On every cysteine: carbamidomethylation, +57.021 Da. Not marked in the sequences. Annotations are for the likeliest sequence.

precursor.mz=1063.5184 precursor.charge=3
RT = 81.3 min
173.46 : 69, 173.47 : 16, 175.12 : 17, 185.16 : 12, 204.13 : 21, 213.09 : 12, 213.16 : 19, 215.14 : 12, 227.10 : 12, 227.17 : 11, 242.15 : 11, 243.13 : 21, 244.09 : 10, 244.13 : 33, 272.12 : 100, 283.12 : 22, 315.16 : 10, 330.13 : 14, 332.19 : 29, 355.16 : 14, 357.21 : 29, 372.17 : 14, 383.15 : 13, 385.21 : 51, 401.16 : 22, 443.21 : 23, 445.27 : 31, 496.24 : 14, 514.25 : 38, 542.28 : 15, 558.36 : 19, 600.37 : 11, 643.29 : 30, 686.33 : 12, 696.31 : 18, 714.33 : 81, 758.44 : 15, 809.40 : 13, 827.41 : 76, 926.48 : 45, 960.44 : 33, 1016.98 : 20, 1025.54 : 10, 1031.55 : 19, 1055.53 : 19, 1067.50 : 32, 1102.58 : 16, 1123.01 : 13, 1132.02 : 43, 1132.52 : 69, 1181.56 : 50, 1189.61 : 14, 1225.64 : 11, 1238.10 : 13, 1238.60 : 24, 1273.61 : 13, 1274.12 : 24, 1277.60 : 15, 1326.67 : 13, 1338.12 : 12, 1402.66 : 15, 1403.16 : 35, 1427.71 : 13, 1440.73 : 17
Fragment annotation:
204.13: y2 +GK
332.19: y3 +Q
445.27: y4 +L
558.36: y5 +I
758.44: y7 +AE
1031.55: y10 +AMA
1102.58: y11 +A
1189.61: y12 +S
1427.71: y14 +TH
960.44: y19++
1016.98: y20++ +I
1067.50: y21++ +T
1132.02: y22++ +E
1181.56: y23++ +V
1238.10: y24++ +L
1273.61: y25++ +A
1338.12: y26++ +E
1402.66: y27++ +E
272.12: b3 +N(+0.98)GV
385.21: b4 +I
514.25: b5 +E
643.29: b6 +E
714.33: b7 +A
827.41: b8 +L
926.48: b9 +V
1055.53: b10 +E
1326.67: b13 +TIG
315.16: y3-NH3
1123.01: y22-H2O++
496.24: b5-H2O
696.31: b7-H2O
809.40: b8-H2O
244.13: a3
357.21: a4
686.33: a7
185.16: int VI-CO
213.16: int VI
215.14: int TI
227.17: int IL
242.15: int LQ
243.13: int IE
330.13: int EEA
372.17: int IEE
443.21: int IEEA
1132.52: y22++ isotope
1238.60: y24++ isotope
1274.12: y25++ isotope
1403.16: y27++ isotope
Sequence: N(+0.98)GVIEEALVETIGCSGMTHSAAMAAEILQGK
Confidence: 0.99
Not ruled out: none
Modifications: deamidation on N1
Formula: C133H222N36O48S3
Calculated mass: 3187.5199 Da
Precursor error: +4.2 ppm
Intensity explained: 82%
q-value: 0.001
Stretches of unproven order: N1-V3, C14-M17, T18-H19, A22-A24, A25-E26, G30-K31

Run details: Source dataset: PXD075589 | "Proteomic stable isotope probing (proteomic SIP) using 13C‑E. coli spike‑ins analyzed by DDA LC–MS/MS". Experimental condition: organism: mouse gut microbiome with Escherichia coli spike-in; material: feces peptides spiked with E. coli peptides; treatment: 13C-labeled E. coli peptide spike-in; dose: 50 atom% 13C. enzyme=trypsin. The measurements used Orbitrap Fusion as the mass spectrometer and HCD for fragmentation.